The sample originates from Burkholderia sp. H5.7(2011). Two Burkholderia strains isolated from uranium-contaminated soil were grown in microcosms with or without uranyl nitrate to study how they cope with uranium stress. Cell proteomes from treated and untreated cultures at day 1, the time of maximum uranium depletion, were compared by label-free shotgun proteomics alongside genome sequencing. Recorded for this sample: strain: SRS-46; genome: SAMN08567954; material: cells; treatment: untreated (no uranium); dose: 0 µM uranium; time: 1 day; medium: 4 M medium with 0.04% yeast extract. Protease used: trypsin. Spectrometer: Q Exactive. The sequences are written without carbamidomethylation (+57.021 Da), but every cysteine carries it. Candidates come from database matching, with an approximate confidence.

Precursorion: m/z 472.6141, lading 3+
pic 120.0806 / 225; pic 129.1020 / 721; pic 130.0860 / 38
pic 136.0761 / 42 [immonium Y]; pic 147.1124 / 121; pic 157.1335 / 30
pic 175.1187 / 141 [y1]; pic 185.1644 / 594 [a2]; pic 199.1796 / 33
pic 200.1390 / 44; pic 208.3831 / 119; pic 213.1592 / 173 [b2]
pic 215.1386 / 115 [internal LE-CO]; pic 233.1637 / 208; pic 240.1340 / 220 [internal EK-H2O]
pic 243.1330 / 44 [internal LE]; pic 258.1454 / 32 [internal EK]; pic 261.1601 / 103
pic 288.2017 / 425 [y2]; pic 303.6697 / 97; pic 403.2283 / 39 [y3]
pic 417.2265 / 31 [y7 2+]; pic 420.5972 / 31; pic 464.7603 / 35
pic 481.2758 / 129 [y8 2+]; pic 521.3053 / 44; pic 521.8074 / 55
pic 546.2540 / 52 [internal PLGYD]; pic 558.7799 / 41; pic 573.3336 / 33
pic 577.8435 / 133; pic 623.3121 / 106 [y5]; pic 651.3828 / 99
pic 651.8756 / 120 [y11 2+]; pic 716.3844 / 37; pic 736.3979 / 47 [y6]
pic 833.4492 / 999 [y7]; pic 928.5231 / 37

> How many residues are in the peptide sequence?
Residue count: 12.

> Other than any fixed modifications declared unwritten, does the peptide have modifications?
No modification to report.

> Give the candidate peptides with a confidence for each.
- IVLEKPLGYDLR | confident, 99%

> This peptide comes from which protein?
Glucose-6-phosphate 1-dehydrogenase (zwf, A0A0J5XCN0, Burkholderia cepacia), residues 143 to 154; number of other genes with the same peptide: 1.

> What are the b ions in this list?
b2.